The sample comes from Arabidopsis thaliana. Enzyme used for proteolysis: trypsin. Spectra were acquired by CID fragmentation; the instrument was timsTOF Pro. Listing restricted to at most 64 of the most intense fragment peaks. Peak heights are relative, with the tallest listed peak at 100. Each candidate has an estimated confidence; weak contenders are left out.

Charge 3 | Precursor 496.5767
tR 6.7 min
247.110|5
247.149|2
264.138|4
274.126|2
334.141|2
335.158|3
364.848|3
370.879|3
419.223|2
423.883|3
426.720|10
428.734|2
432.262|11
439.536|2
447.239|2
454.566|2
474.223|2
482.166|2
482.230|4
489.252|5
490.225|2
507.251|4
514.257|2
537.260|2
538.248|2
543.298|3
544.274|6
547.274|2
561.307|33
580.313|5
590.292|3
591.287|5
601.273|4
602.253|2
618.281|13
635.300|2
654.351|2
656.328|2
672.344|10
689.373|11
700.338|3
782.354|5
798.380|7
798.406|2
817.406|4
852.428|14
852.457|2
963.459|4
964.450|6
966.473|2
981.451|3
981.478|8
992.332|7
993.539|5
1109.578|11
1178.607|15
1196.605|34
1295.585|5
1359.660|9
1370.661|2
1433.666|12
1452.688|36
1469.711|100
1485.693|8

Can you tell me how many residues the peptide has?
It contains 11 residues.

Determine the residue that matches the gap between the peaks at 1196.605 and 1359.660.
Gap: 163.055 | Match: tyrosine (Y) | Residue mass: 163.063

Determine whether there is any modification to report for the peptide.
No reportable modification.

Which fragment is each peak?
432.262,y3 +KER
561.307,y4 +E
689.373,y5 +Q
852.428,y6 +Y
426.720,y6²⁺
981.478,y7 +E
1109.578,y8 +K
1196.605,y9 +S
1359.660,y10 +Y
507.251,b4
543.298,y4-H2O
544.274,y4-NH3
672.344,y5-NH3
963.459,y7-H2O
964.450,y7-NH3
482.230,y7-H2O²⁺
1178.607,y9-H2O
590.292,y9-NH3²⁺
274.126,b2-H2O
489.252,b4-H2O
490.225,b4-NH3
618.281,b5-H2O
782.354,b6-NH3
1295.585,b10-H2O
264.138,a2

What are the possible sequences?
1. QYSKEYQEKER (confidence 99%)

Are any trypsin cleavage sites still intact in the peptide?
2, namely after K4 and K9.

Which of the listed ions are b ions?
b4.

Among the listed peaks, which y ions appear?
y3, y4, y5, y6, y7, y8, y9 and y10.